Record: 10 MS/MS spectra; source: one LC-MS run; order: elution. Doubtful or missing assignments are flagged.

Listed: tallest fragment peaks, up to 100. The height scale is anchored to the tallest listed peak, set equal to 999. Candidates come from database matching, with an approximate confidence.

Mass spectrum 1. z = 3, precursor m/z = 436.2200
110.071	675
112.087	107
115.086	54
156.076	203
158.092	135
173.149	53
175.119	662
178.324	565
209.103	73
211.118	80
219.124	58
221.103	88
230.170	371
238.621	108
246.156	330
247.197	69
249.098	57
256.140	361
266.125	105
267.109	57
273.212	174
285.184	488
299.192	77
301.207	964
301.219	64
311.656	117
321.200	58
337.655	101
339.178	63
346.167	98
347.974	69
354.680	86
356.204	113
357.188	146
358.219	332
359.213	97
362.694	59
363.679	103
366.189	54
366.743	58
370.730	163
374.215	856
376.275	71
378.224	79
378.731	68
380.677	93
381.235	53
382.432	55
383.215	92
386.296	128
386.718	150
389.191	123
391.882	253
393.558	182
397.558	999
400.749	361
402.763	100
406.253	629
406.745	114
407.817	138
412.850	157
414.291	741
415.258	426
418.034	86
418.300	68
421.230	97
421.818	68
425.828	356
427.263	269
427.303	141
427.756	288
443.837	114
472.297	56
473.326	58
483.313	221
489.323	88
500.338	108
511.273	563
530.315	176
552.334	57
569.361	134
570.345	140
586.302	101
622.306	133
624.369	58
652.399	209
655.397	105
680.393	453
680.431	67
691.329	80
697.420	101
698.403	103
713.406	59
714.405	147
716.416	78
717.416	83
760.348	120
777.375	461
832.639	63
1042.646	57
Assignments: immonium H = 110.07; immonium R-NH3 = 112.09; y_1-NH3 = 158.09; y_1 = 175.12; whole tag = 230.17; y_2 = 246.16; y_4²⁺ = 256.14; a_1 = 273.21; b_1 = 301.21; y_5-NH3²⁺ = 311.66; y_6-H3PO4²⁺ = 354.68; y_3-H2O = 356.20; y_3-NH3 = 357.19; y_3 = 374.22; a_2 = 386.30; b_2 = 414.29; a_3 = 473.33; b_3-H2O = 483.31; y_4 = 511.27; b_4-H3PO4 = 570.35; y_5-NH3 = 622.31; b_5-H3PO4 = 698.40
Leading candidate: [TMT6plex]-ALSS[Phospho]QHQAR
P(correct): 65%
Other possibilities: [TMT6plex]-ALS[Phospho]SQHQAR (30%)

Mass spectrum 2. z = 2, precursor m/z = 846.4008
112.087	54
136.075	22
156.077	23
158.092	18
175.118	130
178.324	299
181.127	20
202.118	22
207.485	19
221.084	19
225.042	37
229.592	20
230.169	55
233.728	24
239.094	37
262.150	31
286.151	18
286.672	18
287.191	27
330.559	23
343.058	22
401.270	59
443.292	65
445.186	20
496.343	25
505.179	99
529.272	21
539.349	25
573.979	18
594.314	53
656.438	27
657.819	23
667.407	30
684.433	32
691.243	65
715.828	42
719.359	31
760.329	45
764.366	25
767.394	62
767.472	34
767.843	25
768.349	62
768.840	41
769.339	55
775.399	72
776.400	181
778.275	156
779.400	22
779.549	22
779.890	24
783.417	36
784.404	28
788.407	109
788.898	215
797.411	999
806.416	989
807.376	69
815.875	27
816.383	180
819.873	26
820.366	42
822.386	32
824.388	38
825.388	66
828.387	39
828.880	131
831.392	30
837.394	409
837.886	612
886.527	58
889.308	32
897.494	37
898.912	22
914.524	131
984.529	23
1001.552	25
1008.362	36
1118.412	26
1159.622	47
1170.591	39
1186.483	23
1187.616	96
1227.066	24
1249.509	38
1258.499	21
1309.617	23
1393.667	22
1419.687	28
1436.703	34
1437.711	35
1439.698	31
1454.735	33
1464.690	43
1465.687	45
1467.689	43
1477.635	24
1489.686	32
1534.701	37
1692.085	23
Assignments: immonium R-NH3 = 112.09; immonium Y = 136.08; y_1-NH3 = 158.09; y_1 = 175.12; whole tag = 230.17; y_2 = 262.15; b_1 = 287.19; b_2 = 443.29; y_3 = 505.18; b_3-NH3 = 539.35; b_9²⁺ = 594.31; a_4 = 656.44; b_4-NH3 = 667.41; b_4 = 684.43; y_5 = 691.24; b_10²⁺ = 715.83; b_5-H2O = 767.47; y_6 = 778.28; parent-H3PO4²⁺ = 797.41; parent-H2O²⁺ = 837.39; parent-NH3²⁺ = 837.89; a_6 = 886.53; y_7-H2O = 889.31; b_6-NH3 = 897.49; b_6 = 914.52; b_7-NH3 = 984.53; b_7 = 1001.55; y_8 = 1008.36; y_9-H2O = 1118.41; a_9 = 1159.62; b_9-NH3 = 1170.59; b_9 = 1187.62; y_10 = 1249.51
Leading candidate: [TMT6plex]-GRLQTESGEY[Phospho]SR
P(correct): 99%
Modified residues: a TMT 6/10/11-plex tag on the N-terminus and phosphorylation on Y10

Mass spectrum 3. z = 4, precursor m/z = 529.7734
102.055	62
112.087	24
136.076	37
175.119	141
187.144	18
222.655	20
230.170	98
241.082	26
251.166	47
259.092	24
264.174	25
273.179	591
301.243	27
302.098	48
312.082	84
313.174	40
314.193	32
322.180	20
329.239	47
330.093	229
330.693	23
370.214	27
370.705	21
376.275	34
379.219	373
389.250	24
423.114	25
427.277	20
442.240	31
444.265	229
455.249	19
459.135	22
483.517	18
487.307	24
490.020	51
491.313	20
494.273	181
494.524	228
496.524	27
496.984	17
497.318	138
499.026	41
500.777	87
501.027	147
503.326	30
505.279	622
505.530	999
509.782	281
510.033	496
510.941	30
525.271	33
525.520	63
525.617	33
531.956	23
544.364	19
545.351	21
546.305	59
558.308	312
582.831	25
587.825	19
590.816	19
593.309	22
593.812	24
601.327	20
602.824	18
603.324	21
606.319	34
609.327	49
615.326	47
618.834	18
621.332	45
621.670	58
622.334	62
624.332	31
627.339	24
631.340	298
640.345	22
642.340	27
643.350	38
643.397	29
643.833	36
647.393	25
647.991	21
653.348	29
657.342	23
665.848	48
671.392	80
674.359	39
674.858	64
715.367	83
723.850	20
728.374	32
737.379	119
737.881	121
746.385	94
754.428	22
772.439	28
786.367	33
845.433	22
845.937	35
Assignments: immonium R-NH3 = 112.09; immonium Y = 136.08; y_1 = 175.12; y_3²⁺ = 222.66; whole tag = 230.17; y_4-H2O²⁺ = 264.17; y_4²⁺ = 273.18; a_1 = 301.24; y_2-NH3 = 314.19; y_5-NH3²⁺ = 322.18; b_1 = 329.24; y_5²⁺ = 330.69; y_6-H2O²⁺ = 370.21; y_6-NH3²⁺ = 370.71; y_6²⁺ = 379.22; y_3-NH3 = 427.28; b_2 = 444.27; parent-H3PO4⁴⁺ = 505.28; parent-H3PO4⁴⁺ 13C = 505.53; parent-H2O⁴⁺ = 525.27; parent-NH3⁴⁺ = 525.52; y_4 = 545.35; b_7²⁺ = 546.31; b_3 = 558.31; b_8-H2O²⁺ = 587.83; b_9-H3PO4²⁺ = 631.34; y_5-NH3 = 643.35; a_4 = 643.40; b_14³⁺ = 647.99; b_4 = 671.39; y_11-H3PO4²⁺ = 674.36; b_11-H3PO4²⁺ = 737.38; b_11-H3PO4²⁺ 13C = 737.88; b_5-H2O = 754.43; b_5 = 772.44; b_11²⁺ = 786.37; y_14-H3PO4²⁺ = 845.43; y_14-H3PO4²⁺ 13C = 845.94
Leading candidate: [TMT6plex]-VDNLTYRTS[Phospho]PDTLRR
P(correct): 85%
Other possibilities: [TMT6plex]-VDNLTYRT[Phospho]SPDTLRR (15%)
Modified residues: a TMT 6/10/11-plex tag on the N-terminus and phosphorylation on S9

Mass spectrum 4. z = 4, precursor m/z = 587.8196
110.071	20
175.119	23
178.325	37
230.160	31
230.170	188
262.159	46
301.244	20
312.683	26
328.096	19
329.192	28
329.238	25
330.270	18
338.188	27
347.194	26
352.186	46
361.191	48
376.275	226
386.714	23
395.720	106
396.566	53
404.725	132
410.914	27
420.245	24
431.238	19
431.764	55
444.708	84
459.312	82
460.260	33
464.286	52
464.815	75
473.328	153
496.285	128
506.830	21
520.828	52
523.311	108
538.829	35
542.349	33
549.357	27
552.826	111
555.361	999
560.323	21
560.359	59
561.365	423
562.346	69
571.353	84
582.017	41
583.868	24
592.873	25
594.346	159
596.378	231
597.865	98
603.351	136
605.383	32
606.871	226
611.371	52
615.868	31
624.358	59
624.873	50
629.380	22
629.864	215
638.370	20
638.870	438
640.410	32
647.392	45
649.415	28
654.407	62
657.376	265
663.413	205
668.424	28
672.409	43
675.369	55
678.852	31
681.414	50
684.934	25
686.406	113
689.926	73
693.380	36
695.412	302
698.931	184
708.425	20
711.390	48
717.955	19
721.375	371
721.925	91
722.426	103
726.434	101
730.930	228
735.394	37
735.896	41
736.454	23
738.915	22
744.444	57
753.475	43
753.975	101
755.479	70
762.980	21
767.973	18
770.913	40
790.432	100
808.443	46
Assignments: y_2-CH4SO²⁺ = 230.16; whole tag = 230.17; y_2²⁺ = 262.16; y_3²⁺ = 312.68; y_4-H2O²⁺ = 347.19; y_1 = 376.28; y_5-H2O²⁺ = 395.72; y_5²⁺ = 404.73; y_6-H2O²⁺ = 431.24; b_3²⁺ = 431.76; y_2-CH4SO = 459.31; b_4²⁺ = 496.29; y_2 = 523.31; b_5²⁺ = 552.83; y_3-CH4SO = 560.36; b_6-H3PO4²⁺ = 594.35; y_3 = 624.36; b_7-H3PO4²⁺ = 629.86; y_4-CH4SO = 647.39; b_7²⁺ = 678.85; b_8-H3PO4²⁺ = 686.41; y_4-H2O = 693.38; y_4 = 711.39; b_9-H3PO4²⁺ = 721.93; b_9-H3PO4²⁺ 13C = 722.43; b_8²⁺ = 735.39; b_8²⁺ 13C = 735.90; y_5-CH4SO = 744.44; b_9²⁺ = 770.91; y_5-H2O = 790.43; y_5 = 808.44
Leading candidate: [TMT6plex]-M[Oxidation]QK[TMT6plex]EIT[Phospho]ALAPSTM[Oxidation]K[TMT6plex]
P(correct): 95%
Modified residues: a TMT 6/10/11-plex tag on the N-terminus, oxidation on M1, a TMT 6/10/11-plex tag on K3, phosphorylation on T6, oxidation on M13 and a TMT 6/10/11-plex tag on K14

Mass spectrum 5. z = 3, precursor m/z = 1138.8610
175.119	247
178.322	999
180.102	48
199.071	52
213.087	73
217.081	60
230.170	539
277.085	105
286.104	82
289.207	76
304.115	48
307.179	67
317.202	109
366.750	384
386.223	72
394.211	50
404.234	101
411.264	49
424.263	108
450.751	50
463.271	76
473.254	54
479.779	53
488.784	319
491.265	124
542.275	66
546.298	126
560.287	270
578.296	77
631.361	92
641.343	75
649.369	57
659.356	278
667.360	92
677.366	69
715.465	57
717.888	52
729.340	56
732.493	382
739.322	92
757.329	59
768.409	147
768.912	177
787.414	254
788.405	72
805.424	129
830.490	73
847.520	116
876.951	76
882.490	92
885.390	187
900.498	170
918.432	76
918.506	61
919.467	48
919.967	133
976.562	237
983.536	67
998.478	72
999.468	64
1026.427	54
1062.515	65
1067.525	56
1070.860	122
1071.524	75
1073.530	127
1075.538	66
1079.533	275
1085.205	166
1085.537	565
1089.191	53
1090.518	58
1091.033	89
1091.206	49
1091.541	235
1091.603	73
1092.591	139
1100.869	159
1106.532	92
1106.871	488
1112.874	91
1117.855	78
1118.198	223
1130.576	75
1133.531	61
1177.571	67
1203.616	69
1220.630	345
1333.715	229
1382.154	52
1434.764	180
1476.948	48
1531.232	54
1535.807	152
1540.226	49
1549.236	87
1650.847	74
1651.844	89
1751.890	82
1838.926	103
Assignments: y_1 = 175.12; int ES-H2O = 199.07; int ES = 217.08; whole tag = 230.17; int M[Oxidation]E = 277.09; int ESS-H2O = 286.10; a_1 = 289.21; int ESS = 304.12; b_1 = 317.20; y_4²⁺ = 366.75; b_2-H2O = 386.22; b_2 = 404.23; y_5²⁺ = 424.26; a_3 = 463.27; b_3-H2O = 473.25; y_6-H2O²⁺ = 479.78; y_6²⁺ = 488.78; b_3 = 491.27; y_7²⁺ = 546.30; b_4-H3PO4 = 560.29; b_5-H3PO4 = 659.36; y_9²⁺ = 667.36; y_4-NH3 = 715.47; y_10²⁺ = 717.89; a_5 = 729.34; y_4 = 732.49; b_5-H2O = 739.32; b_5 = 757.33; y_11²⁺ = 768.41; y_11²⁺ 13C = 768.91; b_6-H3PO4 = 787.41; y_5-NH3 = 830.49; y_5 = 847.52; b_6 = 885.39; b_7-H3PO4 = 900.50; y_14²⁺ = 919.47; y_6 = 976.56; b_7 = 998.48; y_17-NH3²⁺ = 1062.52; y_8 = 1220.63; y_9 = 1333.72; y_10 = 1434.76; y_11 = 1535.81
Leading candidate: [TMT6plex]-SSSS[Phospho]VQLM[Oxidation]ESSESTNTTIEDEDTK[TMT6plex]VR
P(correct): 85%
Other possibilities: [TMT6plex]-SSS[Phospho]SVQLM[Oxidation]ESSESTNTTIEDEDTK[TMT6plex]VR (10%)
Modified residues: a TMT 6/10/11-plex tag on the N-terminus, phosphorylation on S4, oxidation on M8 and a TMT 6/10/11-plex tag on K24

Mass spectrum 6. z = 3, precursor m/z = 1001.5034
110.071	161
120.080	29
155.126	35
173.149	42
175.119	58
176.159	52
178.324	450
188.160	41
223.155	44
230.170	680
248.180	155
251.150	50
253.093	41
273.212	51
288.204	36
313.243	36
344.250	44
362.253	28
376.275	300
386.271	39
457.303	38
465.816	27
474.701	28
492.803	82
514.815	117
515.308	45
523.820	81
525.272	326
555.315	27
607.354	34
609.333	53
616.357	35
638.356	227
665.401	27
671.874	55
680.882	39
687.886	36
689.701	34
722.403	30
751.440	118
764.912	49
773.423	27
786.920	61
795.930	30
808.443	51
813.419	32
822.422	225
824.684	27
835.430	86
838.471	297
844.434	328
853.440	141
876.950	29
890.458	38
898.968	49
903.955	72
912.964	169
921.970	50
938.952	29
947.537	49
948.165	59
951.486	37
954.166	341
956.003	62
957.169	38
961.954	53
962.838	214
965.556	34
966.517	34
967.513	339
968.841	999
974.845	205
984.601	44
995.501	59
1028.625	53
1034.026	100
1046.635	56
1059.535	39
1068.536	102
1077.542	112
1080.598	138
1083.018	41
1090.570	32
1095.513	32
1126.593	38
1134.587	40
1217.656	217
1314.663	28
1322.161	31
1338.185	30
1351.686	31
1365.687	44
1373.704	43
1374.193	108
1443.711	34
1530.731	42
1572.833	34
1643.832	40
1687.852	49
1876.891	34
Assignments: immonium H = 110.07; int HL-CO = 223.16; whole tag = 230.17; int HL = 251.15; int DH = 253.09; y_1 = 376.28; b_1 = 386.27; b_4-H3PO4²⁺ = 457.30; b_5-H3PO4²⁺ = 514.82; y_2 = 525.27; b_7-H3PO4²⁺ = 607.35; y_8²⁺ = 609.33; y_3 = 638.36; b_8-H3PO4²⁺ = 671.87; b_9-H3PO4²⁺ = 722.40; y_4 = 751.44; b_10-H3PO4²⁺ = 786.92; y_5 = 838.47; b_11-H3PO4²⁺ = 844.43; b_12-H3PO4²⁺ = 912.96; y_14²⁺ = 938.95; b_12²⁺ = 961.95; y_6 = 967.51; parent-H3PO4³⁺ = 968.84; parent-H2O³⁺ = 995.50; b_5-H3PO4 = 1028.63; b_14-H3PO4²⁺ = 1034.03; b_15-H3PO4²⁺ = 1077.54; y_7 = 1080.60; b_14²⁺ = 1083.02; b_5 = 1126.59; y_8 = 1217.66; y_9-H2O = 1314.66; y_10-H2O = 1443.71; b_10-H3PO4 = 1572.83; b_11-H3PO4 = 1687.85; y_14 = 1876.89
Leading candidate: [TMT6plex]-RK[TMT6plex]TS[Phospho]DANETEDHLESLIC[Methylthio]K[TMT6plex]
P(correct): 55%
Other possibilities: [TMT6plex]-RK[TMT6plex]T[Phospho]SDANETEDHLESLIC[Methylthio]K[TMT6plex] (40%)

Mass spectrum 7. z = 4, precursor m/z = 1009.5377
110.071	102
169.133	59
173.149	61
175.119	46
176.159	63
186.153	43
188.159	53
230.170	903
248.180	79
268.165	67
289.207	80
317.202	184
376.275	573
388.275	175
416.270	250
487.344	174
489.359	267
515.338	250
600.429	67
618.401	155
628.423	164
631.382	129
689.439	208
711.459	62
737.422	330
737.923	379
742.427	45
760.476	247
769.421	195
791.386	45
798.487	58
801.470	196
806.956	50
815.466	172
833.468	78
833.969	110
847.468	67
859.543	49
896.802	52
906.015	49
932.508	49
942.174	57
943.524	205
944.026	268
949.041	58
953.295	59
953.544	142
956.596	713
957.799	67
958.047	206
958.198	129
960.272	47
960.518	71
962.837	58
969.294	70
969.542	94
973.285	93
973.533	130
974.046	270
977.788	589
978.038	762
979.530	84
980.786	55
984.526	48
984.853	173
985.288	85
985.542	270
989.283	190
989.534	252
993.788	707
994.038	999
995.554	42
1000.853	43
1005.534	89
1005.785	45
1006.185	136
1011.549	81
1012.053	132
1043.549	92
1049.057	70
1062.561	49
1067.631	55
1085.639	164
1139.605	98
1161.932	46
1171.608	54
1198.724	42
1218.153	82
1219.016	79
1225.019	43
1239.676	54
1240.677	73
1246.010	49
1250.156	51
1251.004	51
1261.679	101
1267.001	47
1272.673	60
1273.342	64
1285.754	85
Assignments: immonium H = 110.07; whole tag = 230.17; int PVA = 268.17; a_1 = 289.21; b_1 = 317.20; y_1 = 376.28; a_2 = 388.28; b_2 = 416.27; a_3 = 487.34; y_2 = 489.36; b_3 = 515.34; a_4 = 600.43; y_3 = 618.40; b_4 = 628.42; y_4 = 689.44; b_5-CH4SO = 711.46; y_5 = 760.48; b_12²⁺ = 769.42; b_6-CH4SO = 798.49; b_14²⁺ = 847.47; y_6 = 859.54; y_12²⁺ = 943.52; y_12²⁺ 13C = 944.03; y_7 = 956.60; y_8-H2O = 1067.63; y_8 = 1085.64; y_16-CH4SO²⁺ = 1139.61; y_16²⁺ = 1171.61; y_9 = 1198.72; y_10 = 1285.75
Leading candidate: [TMT6plex]-SVVLM[Oxidation]SHLGRPDGVPM[Oxidation]PDK[TMT6plex]Y[Phospho]SLEPVAAELK[TMT6plex]
P(correct): 95%
Modified residues: a TMT 6/10/11-plex tag on the N-terminus, oxidation on M5, oxidation on M16, a TMT 6/10/11-plex tag on K19, phosphorylation on Y20 and a TMT 6/10/11-plex tag on K30

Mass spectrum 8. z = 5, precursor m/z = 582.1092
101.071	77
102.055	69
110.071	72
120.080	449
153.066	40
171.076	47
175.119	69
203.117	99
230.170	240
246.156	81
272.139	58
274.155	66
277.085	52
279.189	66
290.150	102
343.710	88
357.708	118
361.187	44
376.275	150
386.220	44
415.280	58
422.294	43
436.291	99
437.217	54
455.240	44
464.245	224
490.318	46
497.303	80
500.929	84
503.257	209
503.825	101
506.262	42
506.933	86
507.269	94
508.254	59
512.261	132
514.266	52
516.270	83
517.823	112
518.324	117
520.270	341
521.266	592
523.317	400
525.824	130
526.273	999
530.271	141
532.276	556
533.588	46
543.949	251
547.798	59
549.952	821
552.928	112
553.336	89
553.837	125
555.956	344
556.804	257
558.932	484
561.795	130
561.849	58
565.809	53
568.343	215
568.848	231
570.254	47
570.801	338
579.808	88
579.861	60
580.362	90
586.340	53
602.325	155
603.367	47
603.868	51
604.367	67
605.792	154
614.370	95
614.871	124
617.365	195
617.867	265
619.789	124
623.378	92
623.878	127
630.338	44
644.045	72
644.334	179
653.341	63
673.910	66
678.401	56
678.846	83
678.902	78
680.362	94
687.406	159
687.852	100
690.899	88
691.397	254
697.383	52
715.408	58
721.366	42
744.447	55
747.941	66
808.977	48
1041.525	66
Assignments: immonium Q = 101.07; immonium E = 102.06; y_1 = 175.12; whole tag = 230.17; y_2 = 246.16; b_3²⁺ = 415.28; y_4 = 503.26; b_5²⁺ = 523.32; b_6²⁺ = 579.86; y_5 = 602.33; b_7-H2O²⁺ = 614.37; b_7-H2O²⁺ 13C = 614.87; b_7²⁺ = 623.38; b_7²⁺ 13C = 623.88; b_8-H2O²⁺ = 678.40; b_8-H2O²⁺ 13C = 678.90; b_8²⁺ = 687.41; y_6 = 715.41
Leading candidate: [TMT6plex]-K[TMT6plex]LETDISQIQGEM[Oxidation]EDIVQEAR
P(correct): 90%
Modified residues: a TMT 6/10/11-plex tag on the N-terminus, a TMT 6/10/11-plex tag on K1 and oxidation on M13

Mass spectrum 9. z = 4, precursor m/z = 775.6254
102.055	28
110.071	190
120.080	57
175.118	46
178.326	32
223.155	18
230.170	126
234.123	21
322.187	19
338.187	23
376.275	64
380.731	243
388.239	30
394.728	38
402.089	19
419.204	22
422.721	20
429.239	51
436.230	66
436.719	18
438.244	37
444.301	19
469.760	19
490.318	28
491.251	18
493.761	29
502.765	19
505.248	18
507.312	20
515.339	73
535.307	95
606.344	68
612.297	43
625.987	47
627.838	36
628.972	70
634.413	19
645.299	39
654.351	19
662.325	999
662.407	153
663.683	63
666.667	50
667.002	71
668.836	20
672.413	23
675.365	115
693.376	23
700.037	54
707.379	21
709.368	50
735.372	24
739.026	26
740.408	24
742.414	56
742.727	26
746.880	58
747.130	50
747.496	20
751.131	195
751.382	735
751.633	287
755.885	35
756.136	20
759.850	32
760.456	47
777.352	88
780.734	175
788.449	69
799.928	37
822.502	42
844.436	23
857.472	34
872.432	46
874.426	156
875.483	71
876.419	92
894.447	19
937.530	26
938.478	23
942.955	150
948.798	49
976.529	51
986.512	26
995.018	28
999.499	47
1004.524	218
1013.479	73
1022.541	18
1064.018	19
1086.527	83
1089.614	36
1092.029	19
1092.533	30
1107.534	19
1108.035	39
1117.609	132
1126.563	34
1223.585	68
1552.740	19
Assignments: immonium E = 102.06; immonium H = 110.07; immonium F = 120.08; y_1 = 175.12; whole tag = 230.17; y_2 = 322.19; b_2 = 388.24; int HC[Methylthio]D = 402.09; y_3-NH3 = 419.20; y_3 = 436.23; a_3 = 507.31; b_3 = 535.31; b_4 = 606.34; b_10-H3PO4²⁺ = 627.84; y_13³⁺ = 628.97; y_5-NH3 = 645.30; y_5 = 662.33; y_14³⁺ = 666.67; y_14³⁺ 13C = 667.00; b_5-H3PO4 = 675.37; int C[Methylthio]DK[TMT6plex]L = 735.37; y_10²⁺ = 742.41; parent-H3PO4⁴⁺ = 751.13; b_12-H3PO4²⁺ = 759.85; y_6 = 777.35; b_6-H3PO4 = 788.45; y_11²⁺ = 799.93; y_12²⁺ = 874.43; b_7-H3PO4 = 875.48; y_7 = 876.42; b_13-H3PO4²⁺ = 938.48; y_13²⁺ = 942.96; b_14-H3PO4²⁺ = 995.02; y_14²⁺ = 999.50; b_8-H3PO4 = 1004.52; y_8 = 1013.48; y_15²⁺ = 1064.02; y_16²⁺ = 1107.53; y_16²⁺ 13C = 1108.04; b_9-H3PO4 = 1117.61; y_9 = 1126.56
Leading candidate: [TMT6plex]-GTFAS[Phospho]LSELHC[Methylthio]DK[TMT6plex]LHVDPENFR
P(correct): 90%
Other possibilities: [TMT6plex]-GTFASLS[Phospho]ELHC[Methylthio]DK[TMT6plex]LHVDPENFR (5%)
Modified residues: a TMT 6/10/11-plex tag on the N-terminus, phosphorylation on S5, methylthio (MMTS) blocking on C11 and a TMT 6/10/11-plex tag on K13

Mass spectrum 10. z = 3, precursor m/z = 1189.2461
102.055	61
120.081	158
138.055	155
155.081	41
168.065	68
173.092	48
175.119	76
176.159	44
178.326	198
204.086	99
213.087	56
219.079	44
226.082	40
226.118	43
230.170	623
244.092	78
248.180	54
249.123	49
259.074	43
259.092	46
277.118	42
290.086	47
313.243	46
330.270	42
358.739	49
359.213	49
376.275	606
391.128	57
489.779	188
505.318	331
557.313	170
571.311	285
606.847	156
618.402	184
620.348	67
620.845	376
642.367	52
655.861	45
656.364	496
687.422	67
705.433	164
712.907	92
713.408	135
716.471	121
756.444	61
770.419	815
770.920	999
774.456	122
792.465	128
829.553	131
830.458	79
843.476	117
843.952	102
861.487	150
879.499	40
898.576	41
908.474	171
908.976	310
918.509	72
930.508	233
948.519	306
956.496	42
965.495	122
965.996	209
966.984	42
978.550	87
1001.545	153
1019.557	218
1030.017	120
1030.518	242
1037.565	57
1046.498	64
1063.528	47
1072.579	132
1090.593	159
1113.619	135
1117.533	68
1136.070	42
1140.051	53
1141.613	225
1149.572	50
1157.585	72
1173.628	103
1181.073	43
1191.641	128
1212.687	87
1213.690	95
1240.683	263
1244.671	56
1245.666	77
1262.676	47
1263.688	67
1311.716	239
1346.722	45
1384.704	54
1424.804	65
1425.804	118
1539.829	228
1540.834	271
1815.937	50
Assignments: immonium E = 102.06; immonium F = 120.08; int AT-H2O = 155.08; int AT = 173.09; int M[Oxidation]A = 219.08; int EN-H2O = 226.08; whole tag = 230.17; int EN = 244.09; int FE-CO = 249.12; int FE = 277.12; b_2²⁺ = 358.74; b_1 = 359.21; y_1 = 376.28; int NEM[Oxidation] = 391.13; b_4²⁺ = 489.78; y_2 = 505.32; b_5²⁺ = 571.31; y_3 = 618.40; int K[TMT6plex]LC[Methylthio] = 620.35; b_6²⁺ = 620.85; b_7²⁺ = 656.36; y_4-H2O = 687.42; y_4 = 705.43; b_8²⁺ = 712.91; b_8²⁺ 13C = 713.41; b_2 = 716.47; b_9²⁺ = 770.42; b_9²⁺ 13C = 770.92; y_5-H2O = 774.46; y_5 = 792.47; b_3 = 829.55; b_10²⁺ = 843.95; y_6-H2O = 861.49; y_6 = 879.50; b_11²⁺ = 908.47; b_11²⁺ 13C = 908.98; y_7-H3PO4 = 948.52; b_12-H2O²⁺ = 956.50; b_12²⁺ = 965.50; b_12²⁺ 13C = 966.00; b_4 = 978.55; y_8-H3PO4 = 1019.56; b_13²⁺ = 1030.02; b_13²⁺ 13C = 1030.52; y_7 = 1046.50; y_9-H3PO4 = 1090.59; a_5 = 1113.62; y_8 = 1117.53; b_5 = 1141.61; b_16-NH3²⁺ = 1181.07; y_10-H3PO4 = 1191.64; a_6 = 1212.69; a_6 13C = 1213.69; b_6 = 1240.68; y_11-H3PO4 = 1262.68; y_11-H3PO4 13C = 1263.69; b_7 = 1311.72; b_8 = 1424.80; b_9 = 1539.83; b_9 13C = 1540.83; b_11 = 1815.94
Leading candidate: [TMT6plex]-EK[TMT6plex]LC[Methylthio]YVALDFENEM[Oxidation]ATAAS[Phospho]SSSLEK[TMT6plex]
P(correct): 45%
Other possibilities: [TMT6plex]-EK[TMT6plex]LC[Methylthio]YVALDFENEM[Oxidation]ATAASS[Phospho]SSLEK[TMT6plex] (35%); [TMT6plex]-EK[TMT6plex]LC[Methylthio]YVALDFENEM[Oxidation]ATAASSS[Phospho]SLEK[TMT6plex] (15%)

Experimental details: The sample was obtained from Mus musculus. Protein cleavage by trypsin. Tandem mass spectra were obtained on Orbitrap Fusion Lumos.